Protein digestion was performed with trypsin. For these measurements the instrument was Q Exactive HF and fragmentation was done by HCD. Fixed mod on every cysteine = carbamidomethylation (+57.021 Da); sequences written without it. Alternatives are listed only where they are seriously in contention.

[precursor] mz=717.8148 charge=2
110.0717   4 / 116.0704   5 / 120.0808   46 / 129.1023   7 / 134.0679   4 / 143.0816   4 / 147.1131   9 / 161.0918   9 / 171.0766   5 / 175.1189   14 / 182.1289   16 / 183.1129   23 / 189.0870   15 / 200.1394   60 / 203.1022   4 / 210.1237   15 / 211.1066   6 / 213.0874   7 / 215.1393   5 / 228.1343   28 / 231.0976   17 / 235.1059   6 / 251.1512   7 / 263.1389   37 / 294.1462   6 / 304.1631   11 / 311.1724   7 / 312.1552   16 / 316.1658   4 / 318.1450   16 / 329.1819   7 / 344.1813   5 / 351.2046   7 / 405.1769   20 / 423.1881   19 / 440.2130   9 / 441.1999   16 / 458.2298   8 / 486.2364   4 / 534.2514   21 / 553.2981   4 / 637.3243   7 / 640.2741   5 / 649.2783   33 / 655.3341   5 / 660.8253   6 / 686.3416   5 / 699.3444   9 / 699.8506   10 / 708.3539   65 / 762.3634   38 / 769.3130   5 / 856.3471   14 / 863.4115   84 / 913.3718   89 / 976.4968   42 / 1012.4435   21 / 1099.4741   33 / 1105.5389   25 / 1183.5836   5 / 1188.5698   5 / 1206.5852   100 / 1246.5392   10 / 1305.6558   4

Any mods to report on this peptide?
None to report.

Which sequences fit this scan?
STFSVGSECEGFK, 0.99

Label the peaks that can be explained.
{"913.3718": "y8", "120.0808": "imm F", "1099.4741": "y10", "1012.4435": "y9", "405.1769": "b4-H2O", "423.1881": "b4", "318.1450": "b3-H2O", "189.0870": "b2", "856.3471": "y7", "1246.5392": "y11", "147.1131": "y1", "161.0918": "a2", "351.2046": "y3", "129.1023": "y1-H2O", "769.3130": "y6", "171.0766": "b2-H2O", "640.2741": "y5"}